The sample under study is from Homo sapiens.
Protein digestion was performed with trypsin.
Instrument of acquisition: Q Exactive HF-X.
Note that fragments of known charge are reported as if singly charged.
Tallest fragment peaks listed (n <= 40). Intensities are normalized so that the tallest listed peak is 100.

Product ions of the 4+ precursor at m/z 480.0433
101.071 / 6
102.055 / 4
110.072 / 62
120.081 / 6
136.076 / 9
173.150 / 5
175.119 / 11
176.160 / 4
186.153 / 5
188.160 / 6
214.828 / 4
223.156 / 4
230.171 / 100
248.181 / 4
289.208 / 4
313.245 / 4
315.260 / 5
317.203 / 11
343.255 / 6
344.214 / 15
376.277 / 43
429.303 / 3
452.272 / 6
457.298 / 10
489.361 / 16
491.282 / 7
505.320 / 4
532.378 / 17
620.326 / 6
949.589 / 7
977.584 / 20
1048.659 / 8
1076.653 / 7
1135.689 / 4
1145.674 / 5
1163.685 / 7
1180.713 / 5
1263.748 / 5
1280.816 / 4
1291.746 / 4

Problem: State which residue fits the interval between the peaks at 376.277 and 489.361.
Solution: The residue matching the gap of 113.084 is leucine or isoleucine (L/I), residue mass 113.084.

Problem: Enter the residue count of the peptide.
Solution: 10 residues.

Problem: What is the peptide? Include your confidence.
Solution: (+229.16)-NFEK(+229.16)VSQHIK(+229.16)
Confidence: 99%

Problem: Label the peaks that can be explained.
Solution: Q immonium = 101.071; E immonium = 102.055; H immonium = 110.072; F immonium = 120.081; whole tag = 230.171; b(1) = 344.214; y(1) = 376.277; y(2) = 489.361; b(2) = 491.282; b(3) = 620.326; a(4) = 949.589; b(4) = 977.584; a(5) = 1048.659; b(5) = 1076.653; a(6) = 1135.689; b(6)-H2O = 1145.674; b(6) = 1163.685; a(7) = 1263.748; y(7)-NH3 = 1280.816; b(7) = 1291.746

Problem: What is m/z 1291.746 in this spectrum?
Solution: What appears at m/z 1291.746 is b(7), namely the first 7 residues (NFEKVSQ), charge 1+.

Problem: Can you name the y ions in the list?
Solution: y1 and y2.